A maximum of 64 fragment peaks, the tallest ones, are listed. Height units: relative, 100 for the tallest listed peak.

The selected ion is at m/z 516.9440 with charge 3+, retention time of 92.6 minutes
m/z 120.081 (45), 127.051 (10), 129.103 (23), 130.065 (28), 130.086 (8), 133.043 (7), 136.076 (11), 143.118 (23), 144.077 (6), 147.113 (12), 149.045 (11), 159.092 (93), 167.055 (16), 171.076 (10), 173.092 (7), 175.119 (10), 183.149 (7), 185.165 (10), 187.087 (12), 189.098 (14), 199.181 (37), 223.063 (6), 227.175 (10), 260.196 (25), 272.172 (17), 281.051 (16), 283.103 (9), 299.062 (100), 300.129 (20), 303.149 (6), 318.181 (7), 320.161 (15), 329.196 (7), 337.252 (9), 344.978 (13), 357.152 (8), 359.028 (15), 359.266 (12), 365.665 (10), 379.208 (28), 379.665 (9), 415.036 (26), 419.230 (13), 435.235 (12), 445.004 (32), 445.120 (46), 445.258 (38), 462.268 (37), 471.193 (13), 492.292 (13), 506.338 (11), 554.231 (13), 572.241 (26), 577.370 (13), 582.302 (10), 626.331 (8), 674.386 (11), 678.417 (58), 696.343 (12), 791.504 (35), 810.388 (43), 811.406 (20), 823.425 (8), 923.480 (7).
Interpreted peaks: 147.11 y1 +K, 260.20 y2 +L, 359.27 y3 +V, 506.34 y4 +F, 577.37 y5 +A, 678.42 y6 +T, 791.50 y7 +L, 300.13 b2 +[Carbamidomethyl]-NQ, 357.15 b3 +G, 471.19 b4 +N, 572.24 b5 +T, 129.10 y1-H2O, 130.09 y1-NH3, 283.10 b2-NH3, 554.23 b5-H2O, 144.08 a1, 318.18 AFV internal, 320.16 TAF internal, 419.23 TAFV internal, 120.08 imm(F), 159.09 imm(W)
Leading candidate: [Carbamidomethyl]-NQGNTWLTAFVLK
How sure: 75%
Observed mass: 1547.810 Da

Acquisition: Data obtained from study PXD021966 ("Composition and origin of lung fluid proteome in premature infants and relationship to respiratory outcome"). Sample origin: Homo sapiens. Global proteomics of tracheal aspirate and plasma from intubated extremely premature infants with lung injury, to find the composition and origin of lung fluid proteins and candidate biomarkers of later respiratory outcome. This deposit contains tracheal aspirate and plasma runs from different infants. Recorded for this sample: material: blood plasma; clinical group: intubated premature infant with lung injury. Proteolysis was carried out with trypsin. Instrument: Q Exactive, HCD.